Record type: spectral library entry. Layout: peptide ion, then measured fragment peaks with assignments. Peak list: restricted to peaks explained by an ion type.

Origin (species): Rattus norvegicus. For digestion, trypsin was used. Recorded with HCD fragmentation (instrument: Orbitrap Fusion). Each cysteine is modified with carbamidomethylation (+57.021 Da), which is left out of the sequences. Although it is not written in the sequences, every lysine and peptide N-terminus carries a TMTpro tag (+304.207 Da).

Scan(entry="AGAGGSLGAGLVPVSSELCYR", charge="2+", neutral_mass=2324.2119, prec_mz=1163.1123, mz=[1216.703, 1215.695, 1116.636, 1110.526, 1003.547, 946.529, 875.491, 818.467, 705.386, 677.391, 618.353, 611.297, 561.331, 504.311, 433.273, 376.252, 348.257, 338.183, 305.215, 175.119], relInt=[248, 171, 269, 419, 227, 200, 216, 149, 353, 153, 286, 329, 210, 426, 303, 999, 311, 157, 813, 398], annotation=["b12 13C", "b12", "b11", "y9", "b10", "b9", "b8", "b7", "b6", "a6", "b5", "y4", "b4", "b3", "b2", "b1", "a1", "y2", "cleaved tag", "y1"])
Estimated probability: 99%

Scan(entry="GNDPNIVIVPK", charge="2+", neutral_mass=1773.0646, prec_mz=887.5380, mz=[1226.707, 1127.639, 1014.555, 916.489, 915.485, 802.402, 760.525, 647.441, 591.306, 548.373, 537.339, 476.279, 451.320, 424.256, 362.236, 325.187, 305.215], relInt=[42, 82, 143, 147, 147, 174, 38, 141, 826, 999, 44, 68, 158, 87, 80, 107, 209], annotation=["b9", "b8", "b7", "b6 13C", "b6", "b5", "y4", "y3", "b3", "y2", "int. PNIVI", "b2", "y1", "int. PNIV", "b1", "int. PNI", "cleaved tag"])
Estimated probability: 99%

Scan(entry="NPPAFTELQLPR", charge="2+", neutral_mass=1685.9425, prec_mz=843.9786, mz=[1268.699, 1251.675, 1250.688, 1171.646, 1074.593, 1061.558, 1003.556, 856.487, 835.465, 831.468, 755.440, 684.399, 643.308, 634.853, 626.398, 586.326, 516.310, 514.265, 513.314, 419.257, 413.218, 391.262, 385.256, 368.229, 305.214, 272.172, 266.150, 255.145, 175.119, 169.097, 120.081], relInt=[832, 80, 31, 227, 93, 38, 88, 74, 72, 40, 46, 55, 89, 178, 232, 52, 71, 47, 58, 999, 65, 269, 61, 34, 155, 190, 71, 170, 75, 39, 35], annotation=["y11", "y11-NH3", "y11-H2O", "y10", "y9", "b7", "y8", "y7", "precursor-NH3++", "b5", "y6", "b4", "int. PPAFTE", "y11++", "y5", "y10++", "b2", "int. PPAFT", "y4", "b1", "int. PPAF", "a1", "y3", "y3-NH3", "cleaved tag", "y2", "int. PPA", "y2-NH3", "y1", "int. PA", "F immonium"])
Estimated probability: 99%

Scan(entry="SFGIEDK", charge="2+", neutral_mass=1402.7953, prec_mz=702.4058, mz=[866.498, 865.496, 838.463, 709.422, 695.390, 677.379, 596.337, 566.347, 539.315, 451.320, 392.247, 364.251, 305.215, 120.081], relInt=[149, 142, 109, 151, 192, 136, 312, 271, 105, 999, 651, 117, 858, 116], annotation=["y5 13C", "y5", "b5", "b4", "y3", "y3-H2O", "b3", "y2", "b2", "y1", "b1", "a1", "cleaved tag", "F immonium"])
Estimated probability: 99%

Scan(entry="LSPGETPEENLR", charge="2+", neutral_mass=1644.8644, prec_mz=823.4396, mz=[1228.579, 1141.548, 1124.523, 1115.590, 1044.494, 889.495, 858.432, 814.435, 788.447, 757.384, 740.357, 583.272, 531.289, 505.331, 487.320, 477.336, 470.188, 418.299, 402.246, 390.304, 385.220, 356.145, 305.215, 288.203, 284.124, 271.177, 227.103, 199.108, 175.119], relInt=[514, 571, 85, 58, 87, 270, 332, 61, 188, 313, 88, 91, 340, 607, 86, 137, 109, 999, 306, 408, 110, 115, 445, 62, 56, 55, 100, 63, 362], annotation=["y11", "y10", "y10-NH3", "b8", "y9", "b6", "y7", "precursor-H2O++", "b5", "y6", "y6-NH3", "int. PEENL", "y4", "b2", "b2-H2O", "a2", "int. PEEN", "b1", "y3", "a1", "y3-NH3", "int. PEE", "cleaved tag", "y2", "int. PGE", "y2-NH3", "int. PE", "int. TP", "y1"])
Estimated probability: 99%